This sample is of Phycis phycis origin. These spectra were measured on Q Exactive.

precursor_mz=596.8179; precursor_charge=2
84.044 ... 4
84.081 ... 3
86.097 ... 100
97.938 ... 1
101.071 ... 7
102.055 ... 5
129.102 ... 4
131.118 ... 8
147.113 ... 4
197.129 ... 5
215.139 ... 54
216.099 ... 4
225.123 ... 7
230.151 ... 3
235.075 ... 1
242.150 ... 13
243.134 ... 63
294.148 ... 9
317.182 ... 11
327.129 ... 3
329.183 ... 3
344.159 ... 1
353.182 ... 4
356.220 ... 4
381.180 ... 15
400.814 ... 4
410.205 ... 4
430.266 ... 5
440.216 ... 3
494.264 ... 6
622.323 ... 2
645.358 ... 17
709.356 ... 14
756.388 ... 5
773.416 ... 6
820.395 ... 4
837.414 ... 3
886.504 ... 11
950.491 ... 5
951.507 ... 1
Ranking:
1. IELQSQLSM[Oxidation]K: confident, 99%
PTMs: oxidation on M9 | Formula: C50H89N13O18S | Monoisotopic mass: 1191.6169 Da | Error: +3.6 ppm | Observed mass: 1191.621 Da
Fragment ions: Imm-E-H2O = 84.044; Imm-K-NH3 = 84.081; Imm-L/I = 86.097; Imm-Q = 101.071; Imm-E = 102.055; y1-H2O = 129.102; y1 = 147.113; a2 = 215.139; internal QS = 216.099; b2-H2O = 225.123; y2-CH4SO = 230.151; internal SM[Oxidation] = 235.075; internal LQ = 242.150; b2 = 243.134; y2 = 294.148; y3-CH4SO = 317.182; internal LQS = 329.183; internal QSQ = 344.159; b3 = 356.220; y3 = 381.180; y7-H2O 2+ = 410.205; y4-CH4SO = 430.266; y4 = 494.264; y5 = 622.323; y6-CH4SO = 645.358; y6 = 709.356; y7-CH4SO = 773.416; y7-NH3 = 820.395; y7 = 837.414; y8-CH4SO = 886.504; y8 = 950.491; y8 iso1 = 951.507